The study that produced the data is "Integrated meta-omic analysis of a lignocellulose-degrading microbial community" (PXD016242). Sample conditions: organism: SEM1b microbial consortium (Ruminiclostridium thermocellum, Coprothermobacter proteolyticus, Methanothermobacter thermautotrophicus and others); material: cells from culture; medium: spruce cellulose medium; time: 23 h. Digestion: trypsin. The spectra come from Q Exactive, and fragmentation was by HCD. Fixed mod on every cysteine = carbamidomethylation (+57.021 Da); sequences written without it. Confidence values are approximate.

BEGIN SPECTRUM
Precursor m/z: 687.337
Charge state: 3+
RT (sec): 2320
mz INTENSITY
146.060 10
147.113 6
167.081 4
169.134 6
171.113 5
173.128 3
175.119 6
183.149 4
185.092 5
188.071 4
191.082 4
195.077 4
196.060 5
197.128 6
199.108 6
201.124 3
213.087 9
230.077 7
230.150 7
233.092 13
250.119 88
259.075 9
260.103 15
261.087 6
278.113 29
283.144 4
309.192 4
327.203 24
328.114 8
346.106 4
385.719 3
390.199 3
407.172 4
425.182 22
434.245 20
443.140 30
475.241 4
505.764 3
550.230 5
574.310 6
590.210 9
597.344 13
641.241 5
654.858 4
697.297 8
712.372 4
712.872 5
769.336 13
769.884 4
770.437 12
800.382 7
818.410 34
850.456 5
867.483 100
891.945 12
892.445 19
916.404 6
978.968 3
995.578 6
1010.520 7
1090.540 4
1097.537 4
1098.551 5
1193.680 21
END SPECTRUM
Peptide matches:
#1 NYFPDDDPTKPPVVNWR, 99%
Modified residues: none; Theoretical neutral mass: 2058.9799 Da; Matched intensity: 77%; Bonds covered: 12 of 16; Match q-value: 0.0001; Protein match: Homoserine O-acetyltransferase (metAA, A3DGI7); Protein positions: 262-278; Measured neutral mass: 2058.989 Da; Order taken from the database: N1-Y2, P8-T9, P12-V13, N15-W16
Labelled peaks: 175.119 [y1 +R], 475.241 [y3 +NW], 574.310 [y4 +V], 770.437 [y6 +PV], 385.719 [y6^2+], 867.483 [y7 +P], 434.245 [y7^2+], 995.578 [y8 +K], 1193.680 [y10 +PT], 597.344 [y10^2+], 654.858 [y11^2+ +D], 712.372 [y12^2+ +D], 769.884 [y13^2+ +D], 818.410 [y14^2+ +P], 891.945 [y15^2+ +F], 278.113 [b2 +NY], 425.182 [b3 +F], 850.456 [y7-17], 260.103 [b2-18], 261.087 [b2-17], 407.172 [b3-18], 250.119 [a2], 169.134 [PV-28 internal], 171.113 [PT-28 internal], 185.092 [PD-28 internal], 197.128 [PV internal], 199.108 [PT internal], 213.087 [PD internal], 230.150 [TK internal], 309.192 [PTK-18 internal], 327.203 [PTK internal], 328.114 [PDD internal], 443.140 [PDDD internal], 641.241 [PDDDPT internal], 712.872 [y12^2+ iso1], 892.445 [y15^2+ iso1]